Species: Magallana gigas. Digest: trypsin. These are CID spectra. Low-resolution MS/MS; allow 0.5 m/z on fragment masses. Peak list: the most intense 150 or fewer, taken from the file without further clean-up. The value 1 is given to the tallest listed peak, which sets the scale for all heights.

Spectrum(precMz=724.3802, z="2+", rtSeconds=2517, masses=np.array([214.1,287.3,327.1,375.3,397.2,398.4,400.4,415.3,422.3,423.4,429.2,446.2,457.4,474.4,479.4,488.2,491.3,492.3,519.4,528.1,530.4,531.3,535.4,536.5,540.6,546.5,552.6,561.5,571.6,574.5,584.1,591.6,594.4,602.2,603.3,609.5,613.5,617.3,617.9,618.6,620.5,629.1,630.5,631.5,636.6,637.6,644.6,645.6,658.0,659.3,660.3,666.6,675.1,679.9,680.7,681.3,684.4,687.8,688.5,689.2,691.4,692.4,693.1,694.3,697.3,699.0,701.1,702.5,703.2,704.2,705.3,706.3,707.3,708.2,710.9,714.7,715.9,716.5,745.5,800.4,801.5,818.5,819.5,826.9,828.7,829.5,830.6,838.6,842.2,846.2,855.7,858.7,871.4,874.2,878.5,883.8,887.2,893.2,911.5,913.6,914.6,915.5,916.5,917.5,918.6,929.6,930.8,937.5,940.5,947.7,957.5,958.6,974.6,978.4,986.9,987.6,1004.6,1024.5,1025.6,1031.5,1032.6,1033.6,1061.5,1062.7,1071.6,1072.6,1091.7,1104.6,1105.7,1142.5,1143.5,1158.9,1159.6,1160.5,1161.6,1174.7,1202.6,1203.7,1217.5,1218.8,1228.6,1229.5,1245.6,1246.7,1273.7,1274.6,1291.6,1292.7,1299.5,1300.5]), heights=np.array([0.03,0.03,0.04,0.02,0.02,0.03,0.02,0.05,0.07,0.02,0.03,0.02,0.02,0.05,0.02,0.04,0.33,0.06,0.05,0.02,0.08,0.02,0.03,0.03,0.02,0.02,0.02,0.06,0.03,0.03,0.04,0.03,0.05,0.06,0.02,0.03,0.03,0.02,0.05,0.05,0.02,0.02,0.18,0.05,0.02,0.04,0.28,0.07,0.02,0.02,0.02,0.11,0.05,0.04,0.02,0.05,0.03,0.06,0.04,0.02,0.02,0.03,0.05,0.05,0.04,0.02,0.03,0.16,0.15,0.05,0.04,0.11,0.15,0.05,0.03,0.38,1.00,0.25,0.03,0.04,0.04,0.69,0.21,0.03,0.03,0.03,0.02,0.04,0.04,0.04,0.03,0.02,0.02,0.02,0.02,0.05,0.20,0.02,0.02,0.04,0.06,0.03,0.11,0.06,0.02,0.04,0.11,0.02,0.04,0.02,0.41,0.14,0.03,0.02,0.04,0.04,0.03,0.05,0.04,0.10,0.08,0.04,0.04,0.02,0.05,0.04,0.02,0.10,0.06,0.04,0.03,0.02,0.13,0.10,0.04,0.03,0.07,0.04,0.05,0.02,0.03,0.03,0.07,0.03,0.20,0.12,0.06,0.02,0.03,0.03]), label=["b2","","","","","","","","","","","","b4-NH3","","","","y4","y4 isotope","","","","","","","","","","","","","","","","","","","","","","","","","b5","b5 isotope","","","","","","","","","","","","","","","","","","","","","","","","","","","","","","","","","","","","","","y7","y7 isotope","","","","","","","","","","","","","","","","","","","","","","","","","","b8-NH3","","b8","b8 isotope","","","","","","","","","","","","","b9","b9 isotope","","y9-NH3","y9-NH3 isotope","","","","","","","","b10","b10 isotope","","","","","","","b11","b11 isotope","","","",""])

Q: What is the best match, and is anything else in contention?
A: VNLFRPTENMAR (99%)